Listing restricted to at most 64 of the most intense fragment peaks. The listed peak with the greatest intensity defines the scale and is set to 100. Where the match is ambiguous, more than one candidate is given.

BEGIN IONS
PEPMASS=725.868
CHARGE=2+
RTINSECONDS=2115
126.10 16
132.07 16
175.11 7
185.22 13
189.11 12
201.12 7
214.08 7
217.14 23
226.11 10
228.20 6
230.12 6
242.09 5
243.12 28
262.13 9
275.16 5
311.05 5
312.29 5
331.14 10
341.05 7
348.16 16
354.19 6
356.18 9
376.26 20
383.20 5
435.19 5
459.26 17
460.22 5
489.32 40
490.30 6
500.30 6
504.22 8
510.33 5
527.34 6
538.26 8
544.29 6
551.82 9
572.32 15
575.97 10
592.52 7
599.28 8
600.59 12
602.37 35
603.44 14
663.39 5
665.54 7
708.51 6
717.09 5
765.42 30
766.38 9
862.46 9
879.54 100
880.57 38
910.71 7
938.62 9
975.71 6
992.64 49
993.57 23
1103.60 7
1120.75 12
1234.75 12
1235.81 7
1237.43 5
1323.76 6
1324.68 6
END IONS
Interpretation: SENQINYILNSR (confidence 99%)
Modified residues: none; Elemental formula: C61H99N19O22; Theoretical neutral mass: 1449.7212 Da; Matched intensity: 64%; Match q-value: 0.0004; Residues the ladder does not order: S1-E2
Fragment ions: [(175.11, "y1"), (189.11, "a2"), (217.14, "b2"), (262.13, "y2"), (331.14, "b3"), (376.26, "y3"), (383.20, "y6 2+"), (459.26, "b4"), (460.22, "b4 13C"), (489.32, "y4"), (490.30, "y4 13C"), (544.29, "a5"), (551.82, "y9-H2O 2+"), (572.32, "b5"), (602.37, "y5"), (603.44, "y5 13C"), (717.09, "p-H2O 2+"), (765.42, "y6"), (766.38, "y6 13C"), (862.46, "y7-NH3"), (879.54, "y7"), (880.57, "y7 13C"), (992.64, "y8"), (993.57, "y8 13C"), (1103.60, "y9-NH3"), (1120.75, "y9"), (1234.75, "y10"), (1235.81, "y10 13C")]

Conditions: Protease used: trypsin. Spectra were recorded on LTQ Orbitrap Elite using HCD fragmentation. Expect fragment mass errors of up to 0.5 m/z.